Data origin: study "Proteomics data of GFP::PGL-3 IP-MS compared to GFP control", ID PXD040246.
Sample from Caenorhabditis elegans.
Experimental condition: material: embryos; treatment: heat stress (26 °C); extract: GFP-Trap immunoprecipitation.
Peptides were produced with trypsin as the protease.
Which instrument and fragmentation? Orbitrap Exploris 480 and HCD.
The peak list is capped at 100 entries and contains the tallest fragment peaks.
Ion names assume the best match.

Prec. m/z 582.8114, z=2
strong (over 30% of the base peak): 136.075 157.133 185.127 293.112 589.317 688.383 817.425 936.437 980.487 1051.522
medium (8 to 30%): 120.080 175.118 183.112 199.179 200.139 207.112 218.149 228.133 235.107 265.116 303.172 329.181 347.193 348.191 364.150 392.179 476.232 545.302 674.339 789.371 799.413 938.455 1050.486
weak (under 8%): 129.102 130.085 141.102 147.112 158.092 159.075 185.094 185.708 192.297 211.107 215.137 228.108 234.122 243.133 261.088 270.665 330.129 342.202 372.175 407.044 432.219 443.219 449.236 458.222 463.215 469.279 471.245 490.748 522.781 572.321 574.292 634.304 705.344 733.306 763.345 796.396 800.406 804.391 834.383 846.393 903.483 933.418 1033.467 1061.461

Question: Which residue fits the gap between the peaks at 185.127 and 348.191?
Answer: The distance between the peaks is 163.064, which fits the residue mass of tyrosine (Y), 163.063.

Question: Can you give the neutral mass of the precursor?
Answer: Applying (m/z − 1.00728) × 2 yields 1163.608 Da.

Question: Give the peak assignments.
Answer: [(129.102, "y1-H2O"), (130.085, "y1-NH3"), (136.075, "imm(Y)"), (147.112, "y1"), (157.133, "a2"), (185.127, "b2"), (200.139, "y2-H2O"), (207.112, "int. AY-CO"), (215.137, "int. LE-CO"), (218.149, "y2"), (235.107, "int. AY"), (243.133, "int. LE"), (265.116, "int. YE-CO"), (293.112, "int. YE"), (329.181, "y3-H2O"), (330.129, "int. EEA"), (342.202, "int. EVL"), (347.193, "y3"), (348.191, "b3"), (364.150, "int. AYE"), (372.175, "int. LEE"), (392.179, "int. YEV"), (458.222, "y4-H2O"), (463.215, "int. AYEV"), (471.245, "int. EVLE"), (476.232, "y4"), (490.748, "y8 2+"), (574.292, "p-NH3 2+"), (589.317, "y5"), (688.383, "y6"), (799.413, "y7-H2O"), (817.425, "y7"), (980.487, "y8"), (1051.522, "y9")]

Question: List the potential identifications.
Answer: IAYEVLEEAK - near certain, 99%

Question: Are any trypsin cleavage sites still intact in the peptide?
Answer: Count: 0.